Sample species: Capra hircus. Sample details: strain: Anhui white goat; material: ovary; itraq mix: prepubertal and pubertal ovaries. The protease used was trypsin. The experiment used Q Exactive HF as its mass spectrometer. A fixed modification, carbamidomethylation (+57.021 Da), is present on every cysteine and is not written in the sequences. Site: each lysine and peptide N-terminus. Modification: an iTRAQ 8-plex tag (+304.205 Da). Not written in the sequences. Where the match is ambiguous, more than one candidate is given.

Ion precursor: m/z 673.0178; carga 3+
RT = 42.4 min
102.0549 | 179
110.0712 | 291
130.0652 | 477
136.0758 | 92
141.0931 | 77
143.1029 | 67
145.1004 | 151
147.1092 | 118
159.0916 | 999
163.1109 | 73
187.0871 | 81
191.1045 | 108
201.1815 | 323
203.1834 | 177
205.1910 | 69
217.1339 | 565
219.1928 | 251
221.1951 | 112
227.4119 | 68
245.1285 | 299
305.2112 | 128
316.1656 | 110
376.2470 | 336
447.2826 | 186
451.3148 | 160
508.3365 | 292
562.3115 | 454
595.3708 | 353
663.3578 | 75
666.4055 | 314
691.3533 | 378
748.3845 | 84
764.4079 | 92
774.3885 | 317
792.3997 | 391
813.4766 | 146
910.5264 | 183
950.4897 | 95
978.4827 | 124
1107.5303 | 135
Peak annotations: {"451.3148": "y1 +K", "508.3365": "y2 +G", "595.3708": "y3 +S", "666.4055": "y4 +A", "813.4766": "y5 +F", "910.5264": "y6 +P", "376.2470": "b1 +A", "447.2826": "b2 +A", "562.3115": "b3 +D", "691.3533": "b4 +E", "792.3997": "b5 +T", "978.4827": "b6 +W", "1107.5303": "b7 +E", "774.3885": "b5-H2O", "663.3578": "a4", "764.4079": "a5", "950.4897": "a6", "217.1339": "PF-CO internal", "245.1285": "PF internal", "316.1656": "PFA internal", "102.0549": "E immonium", "159.0916": "W immonium", "305.2112": "cleaved tag"}
Candidate: AADETWEPFASGK [0.99]
Modified residues: only the fixed ones
Calculated mass: 2016.0414 Da
Mass error: -4.9 ppm
Bonds covered: 12 of 12
Measured neutral mass: 2016.032 Da